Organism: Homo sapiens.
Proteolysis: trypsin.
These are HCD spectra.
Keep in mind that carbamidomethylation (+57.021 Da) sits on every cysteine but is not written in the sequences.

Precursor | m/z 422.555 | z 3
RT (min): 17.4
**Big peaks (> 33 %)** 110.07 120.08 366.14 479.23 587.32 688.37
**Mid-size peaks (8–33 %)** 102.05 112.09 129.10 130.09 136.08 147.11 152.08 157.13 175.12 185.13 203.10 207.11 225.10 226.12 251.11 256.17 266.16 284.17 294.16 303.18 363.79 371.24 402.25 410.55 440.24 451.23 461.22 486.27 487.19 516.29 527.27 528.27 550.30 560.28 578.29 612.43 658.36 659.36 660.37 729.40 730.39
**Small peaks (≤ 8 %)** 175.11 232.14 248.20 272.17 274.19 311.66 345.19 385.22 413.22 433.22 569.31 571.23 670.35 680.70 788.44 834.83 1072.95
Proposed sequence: [Acetyl]-HADIVTTTTHK
Confidence: firm, 99%
Modified residues: acetylation on the N-terminus; Cleavages seen: 9 of 10; Source protein: Serine hydroxymethyltransferase, mitochondrial (SHMT2, P34897); Position in protein: 270-280; Precursor neutral mass: 1264.643 Da
Peak assignments: b4 479.23 | Imm-H 110.07 | b3 366.14 | y6 688.37 | y5 587.32 | a4 451.23 | y2 284.17 | b5 578.29 | y1-H2O 129.10 | y1 147.11 | y4 486.27 | y1-NH3 130.09 | a1 152.08 | b2 251.11 | b10²⁺ 560.28 | y2-H2O 266.16 | a5 550.30 | b4-H2O 461.22 | y5²⁺ 294.16 | internal TT 203.10 | y6-H2O 670.35 | y3 385.22 | y5-H2O 569.31 | internal TT-CO 175.11